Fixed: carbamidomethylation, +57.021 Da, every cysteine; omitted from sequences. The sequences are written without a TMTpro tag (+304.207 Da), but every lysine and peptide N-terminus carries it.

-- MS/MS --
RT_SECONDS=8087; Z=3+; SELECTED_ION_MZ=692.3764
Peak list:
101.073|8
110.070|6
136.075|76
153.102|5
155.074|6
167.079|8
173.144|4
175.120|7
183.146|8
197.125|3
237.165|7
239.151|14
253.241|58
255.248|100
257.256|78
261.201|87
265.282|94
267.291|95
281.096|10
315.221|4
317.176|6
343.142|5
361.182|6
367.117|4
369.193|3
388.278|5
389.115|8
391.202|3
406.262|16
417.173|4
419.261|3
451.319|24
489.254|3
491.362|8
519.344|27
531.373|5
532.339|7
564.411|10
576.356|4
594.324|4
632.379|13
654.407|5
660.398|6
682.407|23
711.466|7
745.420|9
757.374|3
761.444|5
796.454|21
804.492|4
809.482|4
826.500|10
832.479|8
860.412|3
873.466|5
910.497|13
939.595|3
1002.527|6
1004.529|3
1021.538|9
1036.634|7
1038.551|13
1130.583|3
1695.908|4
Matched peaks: 175.120 y1, 419.261 b1, 532.339 b2, 660.398 b3, 745.420 y6, 761.444 b4, 804.492 a5, 832.479 b5, 873.466 y7, 1002.527 y8, 1130.583 y9
Ranking:
#1 NLQTALQEQLSEIQR, probability 90%
Elemental formula: C82[13C]7H152N24[15N]2O30; Explained intensity: 6%; Cleavages seen: 10 of 14; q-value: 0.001
Probably co-isolated: TLYNNQPIDFLK/3 at m/z 692.07, with 451.319 y1, 519.344 b2, 682.407 b3, 711.466 y3, 796.454 b4, 826.500 y4, 910.497 b5, 1036.634 y6, 1038.551 b6

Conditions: Sample source (organism): Cricetulus griseus. Conditions of this sample: run type: fraction series; strain: CHO-K1 GS; material: cells; extract: tryptic peptides, high pH reversed-phase fraction; fraction: fraction 3. The digesting enzyme was trypsin. These spectra were measured on timsTOF Pro.